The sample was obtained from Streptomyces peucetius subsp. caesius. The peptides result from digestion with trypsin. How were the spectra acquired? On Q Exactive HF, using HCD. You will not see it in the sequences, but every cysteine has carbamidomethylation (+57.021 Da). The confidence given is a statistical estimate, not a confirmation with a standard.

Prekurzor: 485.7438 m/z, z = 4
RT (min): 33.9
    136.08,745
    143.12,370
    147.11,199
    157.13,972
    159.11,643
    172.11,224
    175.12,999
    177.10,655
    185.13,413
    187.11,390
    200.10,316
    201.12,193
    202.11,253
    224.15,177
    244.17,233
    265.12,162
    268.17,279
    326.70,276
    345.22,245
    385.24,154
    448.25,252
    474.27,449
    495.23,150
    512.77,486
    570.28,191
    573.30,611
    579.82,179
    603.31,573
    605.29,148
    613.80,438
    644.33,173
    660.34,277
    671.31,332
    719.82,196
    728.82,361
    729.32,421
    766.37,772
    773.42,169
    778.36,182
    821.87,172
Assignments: 175.12 [y1+], 326.70 [y5++], 448.25 [y7++], 512.77 [y8++], 570.28 [y9++], 613.80 [y10++], 671.31 [y11++], 728.82 [y12++], 778.36 [y13++], 821.87 [y14++], 185.13 [b2+], 385.24 [b4+], 605.29 [y10-NH3++], 719.82 [y12-H2O++], 157.13 [a2+], 729.32 [y12++ 13C]
Best match: ALLSVDDSDEQDRLAHR, probability 0.99
Calculated monoisotopic mass: 1938.9395 Da
Mass error: +3.4 ppm
Matched intensity: 42%
Bonds covered: 11 of 16